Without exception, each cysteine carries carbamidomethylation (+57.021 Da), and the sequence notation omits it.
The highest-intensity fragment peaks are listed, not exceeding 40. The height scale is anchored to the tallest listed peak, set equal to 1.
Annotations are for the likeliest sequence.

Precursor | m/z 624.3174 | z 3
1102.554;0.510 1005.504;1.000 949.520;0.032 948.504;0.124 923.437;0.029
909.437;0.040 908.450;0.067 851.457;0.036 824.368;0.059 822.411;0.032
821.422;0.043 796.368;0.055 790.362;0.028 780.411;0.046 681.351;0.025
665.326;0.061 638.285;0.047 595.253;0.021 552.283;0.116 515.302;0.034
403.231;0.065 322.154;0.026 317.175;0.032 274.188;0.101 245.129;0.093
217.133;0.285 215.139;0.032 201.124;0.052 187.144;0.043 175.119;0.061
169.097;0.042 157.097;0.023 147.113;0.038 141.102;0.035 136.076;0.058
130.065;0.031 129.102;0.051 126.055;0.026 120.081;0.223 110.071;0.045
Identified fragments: 147.113 [y1 +K], 681.351 [y6], 780.411 [y7 +V], 851.457 [y8 +A], 948.504 [y9 +P], 638.285 [b7], 824.368 [b8 +W], 923.437 [b9 +V], 129.102 [y1-H2O], 201.124 [a2], 796.368 [a8], 110.071 [imm. H], 136.076 [imm. Y]
Best match: DLTHGGGWVPAVNYVSAK 90%
Modified residues: none | Molecular formula: C85H127N23O25 | Mass error: -3.7 ppm | Intensity explained: 18% | Backbone bonds with an ion: 7 of 17 | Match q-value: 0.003 | Protein match: Bent, isoform F (bt, D1YSG0) | Protein positions: 5999-6016 | Taxon: Drosophila melanogaster | Observed mass: 1869.930 Da | Order not fixed by the main ion series: D1-G7, N13-A17

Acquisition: Sample species: Drosophila melanogaster. The sample: strain: w1118; material: sperm from seminal vesicles; time: 7 days old; medium: cornmeal medium. Proteins were cut into peptides with trypsin. Instrument of acquisition: Q Exactive.